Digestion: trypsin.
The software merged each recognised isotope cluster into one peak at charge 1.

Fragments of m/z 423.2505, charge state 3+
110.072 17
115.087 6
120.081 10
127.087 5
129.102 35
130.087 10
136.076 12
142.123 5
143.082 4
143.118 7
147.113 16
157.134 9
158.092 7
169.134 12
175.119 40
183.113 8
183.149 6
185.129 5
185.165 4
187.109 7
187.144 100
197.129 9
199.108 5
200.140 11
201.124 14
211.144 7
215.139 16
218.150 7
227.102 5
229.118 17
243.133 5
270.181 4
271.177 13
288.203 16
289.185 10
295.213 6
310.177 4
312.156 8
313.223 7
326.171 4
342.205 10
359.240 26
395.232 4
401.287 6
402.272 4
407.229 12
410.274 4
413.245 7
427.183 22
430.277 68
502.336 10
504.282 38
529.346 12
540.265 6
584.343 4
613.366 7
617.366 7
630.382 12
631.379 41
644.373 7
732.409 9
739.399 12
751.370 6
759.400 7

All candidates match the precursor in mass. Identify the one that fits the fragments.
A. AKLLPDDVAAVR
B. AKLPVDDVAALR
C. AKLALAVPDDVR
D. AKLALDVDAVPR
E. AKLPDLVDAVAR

Candidate B: AKLPVDDVAALR.

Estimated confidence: high, 99%
Annotated peaks:
| m/z | ion |
|---|---|
| 158.09 | y1-NH3 |
| 175.12 | y1 |
| 183.11 | b2-NH3 |
| 197.13 | b4-NH3^2 |
| 200.14 | b2 |
| 271.18 | y2-NH3 |
| 288.20 | y2 |
| 295.21 | b3-H2O |
| 312.16 | int. PVD |
| 313.22 | b3 |
| 359.24 | y3 |
| 410.27 | b4 |
| 427.18 | int. PVDD |
| 430.28 | y4 |
| 529.35 | y5 |
| 644.37 | y6 |
| 739.40 | b7 |
| 759.40 | y7 |